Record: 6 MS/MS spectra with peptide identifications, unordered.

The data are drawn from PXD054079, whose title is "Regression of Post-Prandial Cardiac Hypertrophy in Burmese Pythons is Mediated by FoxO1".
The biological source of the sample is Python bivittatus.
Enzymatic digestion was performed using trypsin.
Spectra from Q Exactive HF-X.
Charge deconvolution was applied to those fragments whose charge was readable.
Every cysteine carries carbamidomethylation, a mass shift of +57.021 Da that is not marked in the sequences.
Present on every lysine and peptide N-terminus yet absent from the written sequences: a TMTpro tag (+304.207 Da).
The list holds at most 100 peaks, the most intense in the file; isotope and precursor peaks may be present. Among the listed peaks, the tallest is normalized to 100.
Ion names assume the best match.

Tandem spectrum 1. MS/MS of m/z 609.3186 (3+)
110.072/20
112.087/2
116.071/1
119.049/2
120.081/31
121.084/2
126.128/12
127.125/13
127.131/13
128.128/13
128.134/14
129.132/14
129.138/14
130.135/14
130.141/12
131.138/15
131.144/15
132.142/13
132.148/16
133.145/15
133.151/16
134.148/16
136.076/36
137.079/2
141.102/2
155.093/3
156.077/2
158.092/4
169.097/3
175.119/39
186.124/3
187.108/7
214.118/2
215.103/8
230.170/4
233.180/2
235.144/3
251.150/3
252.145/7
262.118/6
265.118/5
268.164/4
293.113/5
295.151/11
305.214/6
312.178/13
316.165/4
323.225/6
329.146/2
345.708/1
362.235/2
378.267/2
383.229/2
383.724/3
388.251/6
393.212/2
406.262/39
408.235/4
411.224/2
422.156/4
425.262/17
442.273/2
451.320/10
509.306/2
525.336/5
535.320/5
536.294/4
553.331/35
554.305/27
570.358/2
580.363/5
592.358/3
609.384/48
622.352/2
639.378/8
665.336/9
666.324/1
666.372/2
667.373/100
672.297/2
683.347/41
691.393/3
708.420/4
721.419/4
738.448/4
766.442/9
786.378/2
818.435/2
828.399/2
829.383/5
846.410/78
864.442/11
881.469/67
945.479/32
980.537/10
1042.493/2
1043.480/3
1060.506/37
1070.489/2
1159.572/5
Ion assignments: 175.119 (y1 +R); 312.178 (y2 +H); 425.262 (y3 +I); 554.305 (y4 +E); 683.347 (y5 +E); 846.410 (y6 +Y); 945.479 (y7 +V); 1060.506 (y8 +D); 1159.572 (y9 +V); 406.262 (b1 +T); 553.331 (b2 +F); 667.373 (b3 +N); 766.442 (b4 +V); 881.469 (b5 +D); 980.537 (b6 +V); 158.092 (y1-NH3); 295.151 (y2-NH3); 408.235 (y3-NH3); 536.294 (y4-H2O); 665.336 (y5-H2O); 666.324 (y5-NH3); 828.399 (y6-H2O); 829.383 (y6-NH3); 1042.493 (y8-H2O); 1043.480 (y8-NH3); 535.320 (b2-H2O); 864.442 (b5-NH3); 378.267 (a1); 525.336 (a2); 639.378 (a3); 738.448 (a4); 186.124 (int NV-CO); 187.108 (int VD-CO); 214.118 (int NV); 215.103 (int VD); 251.150 (int IH); 262.118 (int FN); 265.118 (int YE-CO); 293.113 (int YE); 329.146 (int NVD); 422.156 (int YEE); 110.072 (immonium H); 112.087 (immonium R-NH3); 120.081 (immonium F); 136.076 (immonium Y); 305.214 (intact tag); 126.128 (reporter); 127.125 (reporter); 127.131 (reporter); 128.128 (reporter); 128.134 (reporter); 129.132 (reporter); 129.138 (reporter); 130.135 (reporter); 130.141 (reporter); 131.138 (reporter); 131.144 (reporter); 132.142 (reporter); 132.148 (reporter); 133.145 (reporter); 133.151 (reporter); 134.148 (reporter); 121.084 (immonium F 13C); 137.079 (immonium Y 13C)
Candidate sequences:
* TFNVDVYEEIHR (0.99)
Formula: C76[13C]7H125N19[15N]2O25
Bonds covered: 11 of 11
Protein match: COP9 signalosome complex subunit 1 (GPS1, A0A9F2WA70)
Taxon: Python bivittatus
Neutral mass: 1824.934 Da

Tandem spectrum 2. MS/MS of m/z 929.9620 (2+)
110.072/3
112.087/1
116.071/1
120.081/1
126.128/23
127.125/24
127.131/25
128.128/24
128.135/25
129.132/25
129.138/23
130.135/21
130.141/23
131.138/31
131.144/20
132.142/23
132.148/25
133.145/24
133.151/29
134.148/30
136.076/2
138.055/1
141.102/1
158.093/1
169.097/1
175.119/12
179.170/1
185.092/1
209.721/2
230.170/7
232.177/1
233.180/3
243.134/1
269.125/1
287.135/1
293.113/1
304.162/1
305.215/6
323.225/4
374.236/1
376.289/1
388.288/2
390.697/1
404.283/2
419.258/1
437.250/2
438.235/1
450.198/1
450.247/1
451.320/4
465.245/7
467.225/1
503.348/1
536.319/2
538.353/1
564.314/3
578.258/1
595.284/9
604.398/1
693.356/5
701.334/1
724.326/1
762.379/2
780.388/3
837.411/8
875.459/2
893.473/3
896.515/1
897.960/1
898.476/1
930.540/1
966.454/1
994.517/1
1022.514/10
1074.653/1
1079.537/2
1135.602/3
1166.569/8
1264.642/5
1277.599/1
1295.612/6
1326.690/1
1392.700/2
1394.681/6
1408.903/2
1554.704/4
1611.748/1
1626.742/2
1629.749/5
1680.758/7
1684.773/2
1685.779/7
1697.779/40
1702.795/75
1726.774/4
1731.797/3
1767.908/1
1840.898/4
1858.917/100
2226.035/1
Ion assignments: 175.119 (y1 +R); 304.162 (y2 +E); 467.225 (y3 +Y); 595.284 (y4 +Q); 724.326 (y5 +E); 837.411 (y6 +L); 966.454 (y7 +E); 1079.537 (y8 +L); 1166.569 (y9 +S); 1295.612 (y10 +E); 1394.681 (y11 +V); 465.245 (b1 +C); 564.314 (b2 +V); 693.356 (b3 +E); 780.388 (b4 +S); 893.473 (b5 +L); 1022.514 (b6 +E); 1135.602 (b7 +L); 1264.642 (b8 +E); 1392.700 (b9 +Q); 158.093 (y1-NH3); 287.135 (y2-NH3); 450.198 (y3-NH3); 578.258 (y4-NH3); 1277.599 (y10-H2O); 762.379 (b4-H2O); 875.459 (b5-H2O); 437.250 (a1); 536.319 (a2); 994.517 (a6); 1858.917 (p); 112.087 (immonium R-NH3); 136.076 (immonium Y); 305.215 (intact tag); 126.128 (reporter); 127.125 (reporter); 127.131 (reporter); 128.128 (reporter); 128.135 (reporter); 129.132 (reporter); 129.138 (reporter); 130.135 (reporter); 130.141 (reporter); 131.138 (reporter); 131.144 (reporter); 132.142 (reporter); 132.148 (reporter); 133.145 (reporter); 133.151 (reporter); 134.148 (reporter)
Candidate sequences:
* CVESLELEQYER (0.99)
Formula: C73[13C]7H128N18[15N]2O28S
Bonds covered: 11 of 11
Protein match: Pleckstrin homology domain-containing family O member 2 (PLEKHO2, A0A9F2NHA0)
Taxon: Python bivittatus
Neutral mass: 1857.909 Da

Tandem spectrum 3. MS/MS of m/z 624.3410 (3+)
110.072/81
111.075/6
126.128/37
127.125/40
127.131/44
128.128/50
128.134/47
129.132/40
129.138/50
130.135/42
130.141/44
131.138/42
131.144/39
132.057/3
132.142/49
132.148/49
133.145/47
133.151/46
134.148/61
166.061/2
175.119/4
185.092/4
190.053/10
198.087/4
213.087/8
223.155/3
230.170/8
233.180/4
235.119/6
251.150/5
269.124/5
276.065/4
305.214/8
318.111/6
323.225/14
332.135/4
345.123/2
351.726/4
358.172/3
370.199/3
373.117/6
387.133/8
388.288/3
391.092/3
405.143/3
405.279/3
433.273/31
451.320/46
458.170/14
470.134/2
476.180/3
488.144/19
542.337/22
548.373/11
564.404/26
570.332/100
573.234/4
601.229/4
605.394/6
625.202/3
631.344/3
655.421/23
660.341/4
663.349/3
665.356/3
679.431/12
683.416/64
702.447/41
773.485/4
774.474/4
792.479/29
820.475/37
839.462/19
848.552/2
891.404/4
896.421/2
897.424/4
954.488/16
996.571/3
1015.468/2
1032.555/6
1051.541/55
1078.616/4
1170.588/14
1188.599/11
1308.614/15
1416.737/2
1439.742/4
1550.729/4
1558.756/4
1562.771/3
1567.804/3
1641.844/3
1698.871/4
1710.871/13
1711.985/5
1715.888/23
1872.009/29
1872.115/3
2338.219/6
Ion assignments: 451.320 (y1 +K); 564.404 (y2 +I); 679.431 (y3 +D); 839.462 (y4 +C); 954.488 (y5 +D); 1051.541 (y6 +P); 1188.599 (y7 +H); 433.273 (b1 +Q); 570.332 (b2 +H); 683.416 (b3 +I); 820.475 (b4 +H); 1032.555 (b6 +PD); 1170.588 (y7-H2O); 405.279 (a1); 542.337 (a2); 655.421 (a3); 792.479 (a4); 185.092 (int PD-CO); 213.087 (int PD); 223.155 (int HI-CO); 235.119 (int HP); 251.150 (int HI); 276.065 (int DC); 373.117 (int PDC); 391.092 (int DCD); 488.144 (int PDCD); 601.229 (int PDCDI); 110.072 (immonium H); 305.214 (intact tag); 126.128 (reporter); 127.125 (reporter); 127.131 (reporter); 128.128 (reporter); 128.134 (reporter); 129.132 (reporter); 129.138 (reporter); 130.135 (reporter); 130.141 (reporter); 131.138 (reporter); 131.144 (reporter); 132.142 (reporter); 132.148 (reporter); 133.145 (reporter); 133.151 (reporter); 134.148 (reporter); 111.075 (immonium H 13C)
Candidate sequences:
* QHIHPDCDIK (0.99)
Formula: C69[13C]14H133N19[15N]4O23S
Bonds covered: 9 of 9
Protein match: Acyl-coenzyme A thioesterase 9, mitochondrial isoform X1 (ACOT9, A0A9F2R537)
Taxon: Python bivittatus
Neutral mass: 1870.001 Da

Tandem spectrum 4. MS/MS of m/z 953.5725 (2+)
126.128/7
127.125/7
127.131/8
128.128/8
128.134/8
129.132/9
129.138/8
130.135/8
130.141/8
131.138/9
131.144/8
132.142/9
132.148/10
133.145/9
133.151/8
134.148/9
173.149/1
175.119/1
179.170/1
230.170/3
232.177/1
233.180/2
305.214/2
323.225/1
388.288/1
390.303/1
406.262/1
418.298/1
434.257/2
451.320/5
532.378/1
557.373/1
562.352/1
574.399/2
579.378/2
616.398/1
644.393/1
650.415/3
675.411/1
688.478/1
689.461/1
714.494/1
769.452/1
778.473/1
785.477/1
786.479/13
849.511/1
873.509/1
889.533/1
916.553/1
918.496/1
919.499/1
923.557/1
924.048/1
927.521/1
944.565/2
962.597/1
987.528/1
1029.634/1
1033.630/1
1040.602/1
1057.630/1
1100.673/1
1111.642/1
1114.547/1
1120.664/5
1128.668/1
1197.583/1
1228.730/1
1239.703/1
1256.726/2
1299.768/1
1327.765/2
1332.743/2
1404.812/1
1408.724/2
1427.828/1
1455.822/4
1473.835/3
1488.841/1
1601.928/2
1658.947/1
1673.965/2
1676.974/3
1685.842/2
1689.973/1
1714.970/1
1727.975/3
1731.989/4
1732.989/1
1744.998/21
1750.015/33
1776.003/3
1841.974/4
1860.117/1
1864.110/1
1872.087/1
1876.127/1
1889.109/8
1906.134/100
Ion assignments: 451.320 (y1 +K); 579.378 (y2 +Q); 650.415 (y3 +A); 778.473 (y4 +Q); 849.511 (y5 +A); 962.597 (y6 +L); 1033.630 (y7 +A); 1120.664 (y8 +S); 1332.743 (y10 +PD); 1488.841 (y11 +R); 418.298 (b1 +L); 574.399 (b2 +R); 786.479 (b4 +PD); 873.509 (b5 +S); 1057.630 (b7 +AL); 1128.668 (b8 +A); 1256.726 (b9 +Q); 1327.765 (b10 +A); 1455.822 (b11 +Q); 562.352 (y2-NH3); 557.373 (b2-NH3); 769.452 (b4-NH3); 927.521 (b6-NH3); 1040.602 (b7-NH3); 1111.642 (b8-NH3); 1239.703 (b9-NH3); 390.303 (a1); 1029.634 (a7); 1100.673 (a8); 1228.730 (a9); 1299.768 (a10); 1427.828 (a11); 1906.134 (p); 305.214 (intact tag); 126.128 (reporter); 127.125 (reporter); 127.131 (reporter); 128.128 (reporter); 128.134 (reporter); 129.132 (reporter); 129.138 (reporter); 130.135 (reporter); 130.141 (reporter); 131.138 (reporter); 131.144 (reporter); 132.142 (reporter); 132.148 (reporter); 133.145 (reporter); 133.151 (reporter); 134.148 (reporter)
Candidate sequences:
* LRPDSALAQAQK (0.99)
Formula: C71[13C]14H146N20[15N]4O24
Bonds covered: 10 of 11
Protein match: Mitochondrial import receptor subunit TOM70 (TOMM70, A0A9F2NIE4)
Taxon: Python bivittatus
Neutral mass: 1905.130 Da

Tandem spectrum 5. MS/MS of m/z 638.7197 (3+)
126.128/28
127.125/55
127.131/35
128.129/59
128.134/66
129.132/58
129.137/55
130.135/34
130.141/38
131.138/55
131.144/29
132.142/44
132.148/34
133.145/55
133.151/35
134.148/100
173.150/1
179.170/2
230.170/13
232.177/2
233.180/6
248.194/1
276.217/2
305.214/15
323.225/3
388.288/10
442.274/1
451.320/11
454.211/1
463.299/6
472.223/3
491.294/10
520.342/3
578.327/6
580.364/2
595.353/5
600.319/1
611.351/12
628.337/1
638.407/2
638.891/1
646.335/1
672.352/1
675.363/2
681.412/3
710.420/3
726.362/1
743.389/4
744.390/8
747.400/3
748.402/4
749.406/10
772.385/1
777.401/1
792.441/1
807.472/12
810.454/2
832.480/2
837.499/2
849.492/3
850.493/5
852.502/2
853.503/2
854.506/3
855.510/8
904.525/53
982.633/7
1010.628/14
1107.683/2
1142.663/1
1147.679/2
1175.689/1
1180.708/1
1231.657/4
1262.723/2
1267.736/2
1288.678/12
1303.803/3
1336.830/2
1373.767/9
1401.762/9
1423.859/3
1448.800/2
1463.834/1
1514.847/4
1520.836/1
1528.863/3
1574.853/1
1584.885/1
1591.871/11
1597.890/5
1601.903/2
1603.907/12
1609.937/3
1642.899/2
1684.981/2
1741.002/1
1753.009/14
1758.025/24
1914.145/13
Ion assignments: 451.320 (y1 +K); 611.351 (y2 +C); 710.420 (y3 +V); 807.472 (y4 +P); 904.525 (y5 +P); 1336.830 (y6 +K); 1423.859 (y7 +S); 491.294 (b1 +W); 578.327 (b2 +S); 1010.628 (b3 +K); 1107.683 (b4 +P); 1303.803 (b6 +PV); 1463.834 (b7 +C); 463.299 (a1); 982.633 (a3); 1914.145 (p); 454.211 (int PPVC); 305.214 (intact tag); 126.128 (reporter); 127.125 (reporter); 127.131 (reporter); 128.129 (reporter); 128.134 (reporter); 129.132 (reporter); 129.137 (reporter); 130.135 (reporter); 130.141 (reporter); 131.138 (reporter); 131.144 (reporter); 132.142 (reporter); 132.148 (reporter); 133.145 (reporter); 133.151 (reporter); 134.148 (reporter)
Candidate sequences:
* WSKPPVCK (0.99)
Formula: C70[13C]21H147N15[15N]6O20S
Bonds covered: 7 of 7
Protein match: Complement factor H-related protein 5-like (LOC107326669, A0A9F5IWA7)
Taxon: Python bivittatus
Neutral mass: 1913.137 Da

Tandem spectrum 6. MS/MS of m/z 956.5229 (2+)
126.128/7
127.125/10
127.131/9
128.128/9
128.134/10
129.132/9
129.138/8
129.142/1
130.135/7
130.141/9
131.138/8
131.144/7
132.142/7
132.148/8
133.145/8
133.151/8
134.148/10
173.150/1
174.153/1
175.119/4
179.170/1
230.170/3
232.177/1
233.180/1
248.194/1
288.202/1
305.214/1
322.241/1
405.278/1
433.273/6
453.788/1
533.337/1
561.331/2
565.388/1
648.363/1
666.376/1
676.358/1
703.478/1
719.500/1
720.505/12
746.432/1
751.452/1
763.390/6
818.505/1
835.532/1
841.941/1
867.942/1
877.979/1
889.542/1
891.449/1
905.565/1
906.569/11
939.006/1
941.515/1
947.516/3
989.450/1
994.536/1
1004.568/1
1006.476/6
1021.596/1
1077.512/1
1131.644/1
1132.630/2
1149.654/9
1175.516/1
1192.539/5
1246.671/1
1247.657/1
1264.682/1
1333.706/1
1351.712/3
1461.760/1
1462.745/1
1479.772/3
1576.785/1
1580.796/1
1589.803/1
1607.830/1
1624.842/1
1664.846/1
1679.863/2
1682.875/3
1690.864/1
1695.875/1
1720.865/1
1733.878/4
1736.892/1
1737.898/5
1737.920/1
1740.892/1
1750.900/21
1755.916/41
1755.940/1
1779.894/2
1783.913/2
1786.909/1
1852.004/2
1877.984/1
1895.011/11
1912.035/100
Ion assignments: 175.119 (y1 +R); 288.202 (y2 +L); 720.505 (y3 +K); 835.532 (y4 +D); 906.569 (y5 +A); 453.788 (y5^2); 1021.596 (y6 +D); 1149.654 (y7 +Q); 1264.682 (y8 +D); 1351.712 (y9 +S); 676.358 (y9^2); 1479.772 (y10 +Q); 433.273 (b1 +Q); 561.331 (b2 +Q); 648.363 (b3 +S); 763.390 (b4 +D); 891.449 (b5 +Q); 1006.476 (b6 +D); 1077.512 (b7 +A); 1192.539 (b8 +D); 1624.842 (b9 +K); 1737.920 (b10 +L); 703.478 (y3-NH3); 818.505 (y4-NH3); 889.542 (y5-NH3); 1004.568 (y6-NH3); 1131.644 (y7-H2O); 1132.630 (y7-NH3); 1246.671 (y8-H2O); 1247.657 (y8-NH3); 1333.706 (y9-H2O); 1461.760 (y10-H2O); 1462.745 (y10-NH3); 989.450 (b6-NH3); 1175.516 (b8-NH3); 405.278 (a1); 533.337 (a2); 947.516 (p-H2O^2); 1912.035 (p); 305.214 (intact tag); 126.128 (reporter); 127.125 (reporter); 127.131 (reporter); 128.128 (reporter); 128.134 (reporter); 129.132 (reporter); 129.138 (reporter); 129.142 (reporter); 130.135 (reporter); 130.141 (reporter); 131.138 (reporter); 131.144 (reporter); 132.142 (reporter); 132.148 (reporter); 133.145 (reporter); 133.151 (reporter); 134.148 (reporter)
Candidate sequences:
* QQSDQDADKLR (0.99)
Formula: C67[13C]14H136N20[15N]4O28
Bonds covered: 10 of 10
Protein match: Plectin isoform X1 (LOC103048428, A0A9F3QTW4)
Taxon: Python bivittatus
Neutral mass: 1911.031 Da